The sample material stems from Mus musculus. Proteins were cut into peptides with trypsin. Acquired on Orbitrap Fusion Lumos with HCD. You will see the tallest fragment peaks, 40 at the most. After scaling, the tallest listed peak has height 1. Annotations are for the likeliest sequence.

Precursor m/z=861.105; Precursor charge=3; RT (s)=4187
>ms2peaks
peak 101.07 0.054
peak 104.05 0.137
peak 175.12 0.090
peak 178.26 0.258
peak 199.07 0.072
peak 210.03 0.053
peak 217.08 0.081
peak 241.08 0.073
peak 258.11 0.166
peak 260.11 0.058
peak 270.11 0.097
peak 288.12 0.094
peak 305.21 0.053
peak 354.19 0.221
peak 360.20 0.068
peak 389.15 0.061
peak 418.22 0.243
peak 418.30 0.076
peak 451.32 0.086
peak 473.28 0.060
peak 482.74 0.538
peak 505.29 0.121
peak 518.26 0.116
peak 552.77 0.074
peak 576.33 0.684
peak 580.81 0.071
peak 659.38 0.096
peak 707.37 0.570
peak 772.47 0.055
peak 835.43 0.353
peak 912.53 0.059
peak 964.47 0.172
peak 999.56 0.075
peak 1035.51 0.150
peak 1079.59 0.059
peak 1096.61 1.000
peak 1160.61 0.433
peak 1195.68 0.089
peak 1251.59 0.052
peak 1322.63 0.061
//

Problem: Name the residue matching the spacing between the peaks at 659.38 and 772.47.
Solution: Gap of 113.09 observed, consistent with residue mass 113.08 for leucine or isoleucine (L/I).

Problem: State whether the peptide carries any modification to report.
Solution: Yes. Mods: a TMTpro tag on the N-terminus and oxidation on M15.

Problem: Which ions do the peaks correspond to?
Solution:
- 175.12: y1
- 360.20: y3
- 473.28: y4
- 659.38: y6
- 772.47: y7
- 1160.61: y11
- 580.81: y11++
- 505.29: b2
- 576.33: b3
- 707.37: b4
- 835.43: b5
- 964.47: b6
- 1035.51: b7
- 1251.59: b9
- 1322.63: b10
- 912.53: y9-CH4SO
- 999.56: y10-CH4SO
- 1096.61: y11-CH4SO
- 1195.68: y12-CH4SO
- 199.07: internal SE-H2O
- 217.08: internal SE
- 258.11: internal QE
- 260.11: internal MQ
- 270.11: internal EAS-H2O
- 288.12: internal EAS
- 389.15: internal MQE
- 101.07: Q immonium
- 104.05: M immonium
- 305.21: cleaved tag

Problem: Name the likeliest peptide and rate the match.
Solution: [TMTpro]-AEAMQEASEAVPSGM[Oxidation]LSVLGQR (almost certain)

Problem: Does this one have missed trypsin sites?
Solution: No.